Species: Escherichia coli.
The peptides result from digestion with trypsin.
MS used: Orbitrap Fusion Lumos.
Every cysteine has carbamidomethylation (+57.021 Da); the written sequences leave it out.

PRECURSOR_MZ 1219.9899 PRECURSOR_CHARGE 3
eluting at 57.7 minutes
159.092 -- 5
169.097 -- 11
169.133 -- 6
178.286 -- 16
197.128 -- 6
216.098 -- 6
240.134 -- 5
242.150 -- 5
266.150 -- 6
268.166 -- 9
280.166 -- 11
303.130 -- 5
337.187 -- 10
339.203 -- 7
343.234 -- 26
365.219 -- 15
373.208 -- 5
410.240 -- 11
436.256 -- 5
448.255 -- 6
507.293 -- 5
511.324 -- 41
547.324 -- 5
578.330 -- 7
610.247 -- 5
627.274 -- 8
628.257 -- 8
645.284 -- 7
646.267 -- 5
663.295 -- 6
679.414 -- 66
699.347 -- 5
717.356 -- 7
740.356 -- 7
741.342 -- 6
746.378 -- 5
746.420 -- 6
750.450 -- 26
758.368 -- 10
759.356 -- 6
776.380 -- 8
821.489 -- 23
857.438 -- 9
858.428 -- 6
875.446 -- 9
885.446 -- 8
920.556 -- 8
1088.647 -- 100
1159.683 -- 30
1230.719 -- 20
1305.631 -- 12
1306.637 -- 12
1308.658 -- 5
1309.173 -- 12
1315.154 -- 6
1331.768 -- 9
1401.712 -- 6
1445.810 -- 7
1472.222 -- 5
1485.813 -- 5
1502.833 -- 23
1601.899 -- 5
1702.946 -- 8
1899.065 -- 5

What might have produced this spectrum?
TNSSSSVLVGPLFGSSAPAPVTVGNTAAPAVAAPAPAPVK
Estimated probability: 99%

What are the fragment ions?
169.10 int. AP | 169.13 int. PV-CO | 197.13 int. PV | 216.10 b2 | 240.13 int. APA | 242.15 int. AVA | 266.15 int. PAP | 268.17 int. GPL | 303.13 b3 | 337.19 int. APAP | 339.20 int. APAV | 343.23 y3 | 365.22 int. PAPV | 410.24 int. PAVAA | 507.29 int. PAVAAP | 511.32 y5 | 645.28 b7-H2O | 646.27 b7-NH3 | 663.30 b7 | 679.41 y7 | 750.45 y8 | 758.37 b8-H2O | 759.36 b8-NH3 | 776.38 b8 | 821.49 y9 | 857.44 b9-H2O | 858.43 b9-NH3 | 875.45 b9 | 920.56 y10 | 1088.65 y12 | 1159.68 y13 | 1230.72 y14 | 1331.77 y15 | 1445.81 y16 | 1485.81 y17-NH3 | 1502.83 y17 | 1601.90 y18 | 1702.95 y19 | 1899.07 y21